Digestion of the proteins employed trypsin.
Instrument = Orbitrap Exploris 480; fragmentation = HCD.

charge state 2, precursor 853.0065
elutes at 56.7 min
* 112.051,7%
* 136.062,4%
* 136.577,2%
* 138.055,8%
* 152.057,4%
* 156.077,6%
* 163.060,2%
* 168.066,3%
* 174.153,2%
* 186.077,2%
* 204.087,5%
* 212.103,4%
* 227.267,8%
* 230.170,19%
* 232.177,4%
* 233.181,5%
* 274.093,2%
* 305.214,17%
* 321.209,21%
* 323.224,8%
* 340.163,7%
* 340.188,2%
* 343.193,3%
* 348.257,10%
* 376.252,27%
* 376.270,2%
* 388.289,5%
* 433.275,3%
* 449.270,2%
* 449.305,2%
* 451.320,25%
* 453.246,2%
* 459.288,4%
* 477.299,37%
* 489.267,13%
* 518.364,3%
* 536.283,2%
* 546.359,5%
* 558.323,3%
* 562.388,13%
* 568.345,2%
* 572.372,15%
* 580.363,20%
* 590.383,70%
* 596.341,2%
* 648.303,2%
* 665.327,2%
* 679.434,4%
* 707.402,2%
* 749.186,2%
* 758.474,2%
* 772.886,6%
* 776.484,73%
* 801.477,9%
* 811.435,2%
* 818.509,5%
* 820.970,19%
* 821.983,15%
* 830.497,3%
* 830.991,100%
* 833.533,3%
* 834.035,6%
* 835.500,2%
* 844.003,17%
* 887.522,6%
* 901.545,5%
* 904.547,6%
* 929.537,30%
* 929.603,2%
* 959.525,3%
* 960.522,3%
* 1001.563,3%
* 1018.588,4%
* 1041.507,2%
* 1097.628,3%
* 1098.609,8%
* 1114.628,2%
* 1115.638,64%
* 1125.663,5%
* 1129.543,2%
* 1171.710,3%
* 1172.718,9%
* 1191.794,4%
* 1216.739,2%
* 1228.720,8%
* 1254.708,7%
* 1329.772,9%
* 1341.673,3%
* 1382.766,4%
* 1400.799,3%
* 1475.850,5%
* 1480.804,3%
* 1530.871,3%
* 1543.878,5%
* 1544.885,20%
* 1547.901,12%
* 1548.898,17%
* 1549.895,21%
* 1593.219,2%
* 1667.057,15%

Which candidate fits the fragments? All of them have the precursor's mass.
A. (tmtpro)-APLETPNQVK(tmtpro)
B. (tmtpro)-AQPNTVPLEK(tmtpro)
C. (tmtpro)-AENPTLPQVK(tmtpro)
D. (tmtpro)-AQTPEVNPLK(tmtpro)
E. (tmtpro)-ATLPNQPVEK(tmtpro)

(tmtpro)-ATLPNQPVEK(tmtpro), listed as E.

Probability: 99%
Fragment matches:
212.103,PN internal
305.214,tag ion
340.163,PNQ internal
348.257,a1
376.252,b1
449.305,a2
451.320,y1
453.246,LPNQ internal
459.288,b2-H2O
477.299,b2
536.283,PNQPV internal
558.323,y7++
562.388,a3
572.372,b3-H2O
580.363,y2
590.383,b3
665.327,PNQPVE internal
679.434,y3
758.474,y4-H2O
776.484,y4
801.477,b5
844.003,precursor-H2O++
887.522,y5-NH3
901.545,a6
904.547,y5
929.537,b6
1001.563,y6-NH3
1018.588,y6
1097.628,y7-H2O
1098.609,y7-NH3
1115.638,y7
1125.663,b8
1228.720,y8
1254.708,b9
1329.772,y9